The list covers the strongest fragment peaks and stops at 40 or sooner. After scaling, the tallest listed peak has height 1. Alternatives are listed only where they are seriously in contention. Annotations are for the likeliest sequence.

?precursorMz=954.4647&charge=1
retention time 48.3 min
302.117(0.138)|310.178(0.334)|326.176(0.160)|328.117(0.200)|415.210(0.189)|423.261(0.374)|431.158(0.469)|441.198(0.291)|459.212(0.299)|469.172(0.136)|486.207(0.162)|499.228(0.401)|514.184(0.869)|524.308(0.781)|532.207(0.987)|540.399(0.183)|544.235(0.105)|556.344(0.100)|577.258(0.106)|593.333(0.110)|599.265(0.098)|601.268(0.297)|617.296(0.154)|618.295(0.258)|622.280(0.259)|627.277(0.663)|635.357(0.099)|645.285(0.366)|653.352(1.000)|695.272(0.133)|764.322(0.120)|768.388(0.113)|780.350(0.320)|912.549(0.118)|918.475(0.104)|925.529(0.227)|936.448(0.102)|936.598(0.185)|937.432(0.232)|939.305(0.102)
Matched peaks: 310.18 -> y2+ +YK, 423.26 -> y3+ +L, 524.31 -> y4+ +T, 653.35 -> y5+ +E, 768.39 -> y6+ +D, 302.12 -> b2+ +WD, 431.16 -> b3+ +E, 532.21 -> b4+ +T, 645.29 -> b5+ +L, 627.28 -> b5-H2O+, 617.30 -> a5+, 936.45 -> precursor-H2O+, 937.43 -> precursor-NH3+, 459.21 -> int. DETL
Match: WDETLYK
Estimated confidence: 0.90
Mods: none
Theoretical neutral mass: 953.4494 Da
Measured neutral mass: 953.457 Da
Order taken from the database: Y6-K7

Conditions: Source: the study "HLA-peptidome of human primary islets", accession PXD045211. Organism: Homo sapiens. Sample details: material: pancreatic islets; clinical group: non-diabetic donor; treatment: none (untreated); extract: HLA class I-bound peptides (W6/32 immunoprecipitation). Undigested sample; no protease applied. Mass spectrometer used: timsTOF SCP.